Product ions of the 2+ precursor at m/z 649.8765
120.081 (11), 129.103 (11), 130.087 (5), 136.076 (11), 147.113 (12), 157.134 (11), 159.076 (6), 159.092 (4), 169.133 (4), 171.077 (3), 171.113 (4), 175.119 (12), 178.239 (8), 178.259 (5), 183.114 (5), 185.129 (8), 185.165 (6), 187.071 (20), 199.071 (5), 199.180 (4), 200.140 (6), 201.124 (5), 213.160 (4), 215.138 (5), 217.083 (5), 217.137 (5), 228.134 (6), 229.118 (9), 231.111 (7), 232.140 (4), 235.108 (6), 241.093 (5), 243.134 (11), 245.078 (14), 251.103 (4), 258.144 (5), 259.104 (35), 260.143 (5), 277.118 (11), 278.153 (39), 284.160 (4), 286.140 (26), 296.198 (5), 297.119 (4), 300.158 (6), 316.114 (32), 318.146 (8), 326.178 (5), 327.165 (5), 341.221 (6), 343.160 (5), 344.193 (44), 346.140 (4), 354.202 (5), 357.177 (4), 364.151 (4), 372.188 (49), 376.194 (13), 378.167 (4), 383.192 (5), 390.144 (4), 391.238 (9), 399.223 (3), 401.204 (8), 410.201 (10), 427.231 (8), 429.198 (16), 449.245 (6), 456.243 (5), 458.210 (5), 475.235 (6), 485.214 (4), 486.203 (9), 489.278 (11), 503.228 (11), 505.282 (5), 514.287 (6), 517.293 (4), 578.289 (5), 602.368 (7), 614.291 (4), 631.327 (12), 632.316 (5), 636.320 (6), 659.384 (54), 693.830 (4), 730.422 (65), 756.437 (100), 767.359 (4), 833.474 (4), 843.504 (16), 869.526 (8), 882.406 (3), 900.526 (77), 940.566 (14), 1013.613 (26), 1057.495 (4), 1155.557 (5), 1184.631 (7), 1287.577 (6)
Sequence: GEVLGIAGLIGSGR (0.99)
PTMs: none
Elemental formula: C56H99N17O18
Share of listed intensity explained: 31%
Backbone bonds with an ion: 11 of 13
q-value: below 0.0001
Protein match: Xylose import ATP-binding protein XylG (xylG, Q2RGX2)
Protein positions: 288-301
Protein's organism: Moorella thermoacetica
Precursor neutral mass: 1297.738 Da
Residues whose order the peaks leave open: G1-E2, G11-S12
Interpreted peaks:
159.076: a2
175.119: y1
187.071: b2
232.140: y2
258.144: a3
286.140: b3
341.221: int GLIG
376.194: y4
399.223: b4
456.243: b5
489.278: y5
602.368: y6
659.384: y7
730.422: y8
843.504: y9
900.526: y10
1013.613: y11

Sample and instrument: Derived from Moorella thermoacetica ATCC 39073. Cleavage enzyme: trypsin. Spectra were recorded on Orbitrap Fusion Lumos using HCD fragmentation.